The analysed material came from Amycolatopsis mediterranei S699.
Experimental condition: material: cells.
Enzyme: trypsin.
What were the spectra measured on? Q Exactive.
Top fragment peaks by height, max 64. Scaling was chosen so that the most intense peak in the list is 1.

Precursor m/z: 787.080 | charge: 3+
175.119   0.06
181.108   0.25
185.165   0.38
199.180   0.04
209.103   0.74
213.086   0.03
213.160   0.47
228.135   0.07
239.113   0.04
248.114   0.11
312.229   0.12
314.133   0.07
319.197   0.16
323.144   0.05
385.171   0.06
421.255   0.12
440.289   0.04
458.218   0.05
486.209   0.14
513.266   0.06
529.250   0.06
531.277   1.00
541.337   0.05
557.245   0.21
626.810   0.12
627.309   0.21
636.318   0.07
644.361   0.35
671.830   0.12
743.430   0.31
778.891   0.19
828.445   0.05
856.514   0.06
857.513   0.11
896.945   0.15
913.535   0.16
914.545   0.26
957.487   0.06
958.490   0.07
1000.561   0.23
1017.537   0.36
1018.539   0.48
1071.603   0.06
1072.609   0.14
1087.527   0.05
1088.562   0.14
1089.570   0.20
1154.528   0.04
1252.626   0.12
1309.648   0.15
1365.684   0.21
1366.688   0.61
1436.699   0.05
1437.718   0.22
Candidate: IVVQTSEAEETTASGLVIPDTAK
Confidence in the match: 0.99
Other contenders: none
PTMs: none; Formula: C101H171N25O39; Calculated monoisotopic mass: 2358.2166 Da; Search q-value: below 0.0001; Protein match: Co-chaperonin GroES (groES, A0A9R0U660); Position in protein: 12-34
Marked peaks:
319.197,y3
531.277,y5
644.361,y6
743.430,y7
856.514,y8
913.535,y9
1000.561,y10
1071.603,y11
213.160,b2
312.229,b3
440.289,b4
541.337,b5
828.445,b8
957.487,b9
209.103,y4-NH3 2+
513.266,y5-H2O
185.165,a2
213.086,internal PD
228.135,internal VQ
314.133,internal PDT
385.171,internal PDTA
958.490,b9 isotope
Probable second peptide in the scan: HAGGYAPAEIADVFR, charge 2, m/z 787.39; its peaks: y1 175.119, b4 323.144, y3 421.255, b5 486.209, b6 557.245, y9 1017.537, y13 1365.684